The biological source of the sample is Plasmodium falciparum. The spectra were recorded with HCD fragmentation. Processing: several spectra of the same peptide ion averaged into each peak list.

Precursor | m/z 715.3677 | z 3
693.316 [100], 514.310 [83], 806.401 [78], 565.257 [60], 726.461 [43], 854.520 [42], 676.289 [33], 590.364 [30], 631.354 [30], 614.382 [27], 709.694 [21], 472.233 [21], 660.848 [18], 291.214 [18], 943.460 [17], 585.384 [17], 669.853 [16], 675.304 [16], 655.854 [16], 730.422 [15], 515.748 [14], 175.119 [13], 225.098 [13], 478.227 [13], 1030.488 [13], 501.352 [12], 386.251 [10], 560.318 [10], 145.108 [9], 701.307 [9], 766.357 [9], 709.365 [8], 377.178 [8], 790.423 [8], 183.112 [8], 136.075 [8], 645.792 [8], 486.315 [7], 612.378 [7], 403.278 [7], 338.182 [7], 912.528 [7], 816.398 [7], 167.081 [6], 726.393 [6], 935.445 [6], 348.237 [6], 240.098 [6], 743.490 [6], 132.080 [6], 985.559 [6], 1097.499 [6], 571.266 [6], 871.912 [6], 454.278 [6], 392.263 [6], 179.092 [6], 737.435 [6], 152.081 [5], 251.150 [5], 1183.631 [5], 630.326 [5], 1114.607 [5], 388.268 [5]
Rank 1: [+144.1021]-LQQVLQMESHIQSTSDR, 99%
Mods: an iTRAQ 4-plex tag on the N-terminus | Monoisotopic mass: 2143.0814 Da | Share of listed intensity explained: 71% | Bond coverage: 14 of 16
Assignments: 175.119 = y1, 377.178 = y3, 478.227 = y4, 565.257 = y5, 693.316 = y6, 806.401 = y7, 943.460 = y8, 472.233 = y8^2, 1030.488 = y9, 515.748 = y9^2, 645.792 = y11^2, 766.357 = y13^2, 386.251 = b2, 514.310 = b3, 726.461 = b5, 854.520 = b6, 985.559 = b7, 1114.607 = b8, 669.853 = b10^2, 726.393 = b11^2, 790.423 = b12^2, 675.304 = y6-H2O, 676.289 = y6-NH3, 571.266 = y10-H2O^2, 701.307 = y12-NH3^2, 935.445 = y16-NH3^2, 1183.631 = b9-H2O, 660.848 = b10-H2O^2, 486.315 = a3, 709.365 = parent-H2O^3, 709.694 = parent-NH3^3, 225.098 = int(SH), 251.150 = int(HI), 338.182 = int(SHI), 145.108 = whole tag